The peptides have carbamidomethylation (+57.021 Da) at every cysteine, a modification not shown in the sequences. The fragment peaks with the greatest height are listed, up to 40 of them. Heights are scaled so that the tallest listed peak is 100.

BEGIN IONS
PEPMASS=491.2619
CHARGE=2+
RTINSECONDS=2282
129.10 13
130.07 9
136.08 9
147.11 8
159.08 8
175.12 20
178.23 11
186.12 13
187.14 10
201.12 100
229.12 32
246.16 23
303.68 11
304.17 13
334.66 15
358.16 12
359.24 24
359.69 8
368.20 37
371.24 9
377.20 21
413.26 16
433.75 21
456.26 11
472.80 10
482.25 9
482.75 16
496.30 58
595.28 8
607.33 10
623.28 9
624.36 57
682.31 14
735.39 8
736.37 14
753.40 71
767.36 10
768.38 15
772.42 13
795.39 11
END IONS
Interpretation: DLEQHLAR
Confidence: 99%
Other possibilities: none
Modified residues: none
Molecular formula: C41H68N14O14
Backbone bonds with an ion: 7 of 7
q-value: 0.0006
From protein: Protein tweety homolog 2 (Ttyh2, Q3TH73)
Specificity: one end was not made by the enzyme
Order not fixed by the main ion series: none
Explained peaks: 201.12 [a2], 753.40 [y6], 496.30 [y4], 624.36 [y5], 368.20 [y6-18(2+)], 229.12 [b2], 359.24 [y3], 246.16 [y2], 377.20 [y6(2+)], 433.75 [y7(2+)], 175.12 [y1], 482.75 [precursor-17(2+)], 736.37 [b6], 304.17 [y5-17(2+)], 358.16 [b3], 607.33 [y5-17], 482.25 [precursor-18(2+)], 623.28 [b5], 595.28 [a5], 735.39 [y6-18]

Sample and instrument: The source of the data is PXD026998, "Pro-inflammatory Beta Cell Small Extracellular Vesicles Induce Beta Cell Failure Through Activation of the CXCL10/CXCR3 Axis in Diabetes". The analysed material came from Mus musculus. Recorded for this sample: strain: MIN6; material: small extracellular vesicles from beta cells. The protease here was trypsin. Data were collected with HCD fragmentation on Orbitrap Fusion Lumos.